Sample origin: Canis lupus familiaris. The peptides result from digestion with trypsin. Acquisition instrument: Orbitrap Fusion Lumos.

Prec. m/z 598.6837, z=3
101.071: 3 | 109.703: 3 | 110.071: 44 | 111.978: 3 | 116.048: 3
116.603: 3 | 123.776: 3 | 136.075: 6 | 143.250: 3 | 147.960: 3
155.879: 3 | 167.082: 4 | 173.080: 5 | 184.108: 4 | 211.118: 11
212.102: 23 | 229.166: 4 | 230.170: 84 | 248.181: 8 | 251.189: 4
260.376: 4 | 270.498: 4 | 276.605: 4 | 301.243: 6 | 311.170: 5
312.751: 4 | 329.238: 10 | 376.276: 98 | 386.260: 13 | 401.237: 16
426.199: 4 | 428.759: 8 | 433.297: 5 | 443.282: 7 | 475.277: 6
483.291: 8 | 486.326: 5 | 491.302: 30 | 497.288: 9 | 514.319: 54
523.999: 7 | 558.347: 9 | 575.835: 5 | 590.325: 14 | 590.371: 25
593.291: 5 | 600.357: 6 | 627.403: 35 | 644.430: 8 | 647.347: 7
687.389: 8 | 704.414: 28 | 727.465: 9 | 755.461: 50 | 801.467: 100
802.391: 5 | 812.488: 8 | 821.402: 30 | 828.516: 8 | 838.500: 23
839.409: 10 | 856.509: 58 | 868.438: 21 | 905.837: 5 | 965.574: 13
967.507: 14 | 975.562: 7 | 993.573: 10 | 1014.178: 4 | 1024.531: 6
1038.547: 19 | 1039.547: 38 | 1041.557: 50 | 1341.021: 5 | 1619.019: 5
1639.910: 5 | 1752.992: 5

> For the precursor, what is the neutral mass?
That works out to 1793.029 Da: (m/z − 1.00728) × 3.

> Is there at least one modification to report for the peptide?
Yes. The peptide carries the following: a TMT 6/10/11-plex tag on the N-terminus and a TMT 6/10/11-plex tag on K12.

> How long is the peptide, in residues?
Number of residues: 12.

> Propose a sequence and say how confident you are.
- [+229.1629]-GVQLQTHPNVDK[+229.1629] - near certain

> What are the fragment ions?
Q immonium	101.071
H immonium	110.071
internal PN-CO	184.108
internal PN	212.102
whole tag	230.170
internal PNV	311.170
y1+	376.276
b2+	386.260
y5++	401.237
internal PNVD	426.199
a3+	486.326
y2+	491.302
b7++	497.288
b3+	514.319
y3+	590.371
b4+	627.403
y4-NH3+	687.389
y4+	704.414
a5+	727.465
b5+	755.461
y5+	801.467
a6+	828.516
b6-H2O+	838.500
b6+	856.509
a7+	965.574
b7-H2O+	975.562
b7+	993.573

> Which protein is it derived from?
Coatomer subunit delta (ARCN1, A0A8C0MEI1), residues 327 to 338.

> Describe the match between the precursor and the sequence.
Expected m/z 598.6807; deviation +5.1 ppm.